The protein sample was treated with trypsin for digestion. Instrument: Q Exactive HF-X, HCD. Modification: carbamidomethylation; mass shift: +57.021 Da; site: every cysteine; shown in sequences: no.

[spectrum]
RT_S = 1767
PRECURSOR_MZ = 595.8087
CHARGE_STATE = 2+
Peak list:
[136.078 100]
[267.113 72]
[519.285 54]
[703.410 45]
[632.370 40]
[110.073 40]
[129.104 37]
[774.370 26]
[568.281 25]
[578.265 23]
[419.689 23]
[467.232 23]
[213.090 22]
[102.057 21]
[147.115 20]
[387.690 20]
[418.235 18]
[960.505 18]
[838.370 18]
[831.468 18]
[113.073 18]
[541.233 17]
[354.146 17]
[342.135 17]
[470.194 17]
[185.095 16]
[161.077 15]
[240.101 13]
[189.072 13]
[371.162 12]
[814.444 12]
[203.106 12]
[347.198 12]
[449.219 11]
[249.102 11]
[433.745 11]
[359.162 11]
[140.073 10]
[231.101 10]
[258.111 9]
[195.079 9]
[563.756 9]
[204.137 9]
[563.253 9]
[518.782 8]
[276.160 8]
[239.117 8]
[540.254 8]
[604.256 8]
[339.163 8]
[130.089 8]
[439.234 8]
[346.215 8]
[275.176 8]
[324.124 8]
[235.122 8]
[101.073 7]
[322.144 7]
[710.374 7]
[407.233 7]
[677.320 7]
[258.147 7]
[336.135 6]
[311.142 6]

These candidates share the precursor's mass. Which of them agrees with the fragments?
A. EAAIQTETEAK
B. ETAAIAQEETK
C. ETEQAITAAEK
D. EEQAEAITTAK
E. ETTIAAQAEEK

ETEQAITAAEK, candidate C.

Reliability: secure, 99%
Identified fragments: 101.073 = imm Q, 102.057 = a1+, 129.104 = y1-H2O+, 130.089 = y1-NH3+, 147.115 = y1+, 203.106 = a2+, 213.090 = b2-H2O+, 231.101 = b2+, 258.147 = y2-H2O+, 276.160 = y2+, 342.135 = b3-H2O+, 347.198 = y3+, 359.162 = int. TEQ, 407.233 = y8-H2O++, 418.235 = y4+, 470.194 = b4-H2O+, 519.285 = y5+, 541.233 = b5-H2O+, 632.370 = y6+, 703.410 = y7+, 814.444 = y8-NH3+, 831.468 = y8+, 960.505 = y9+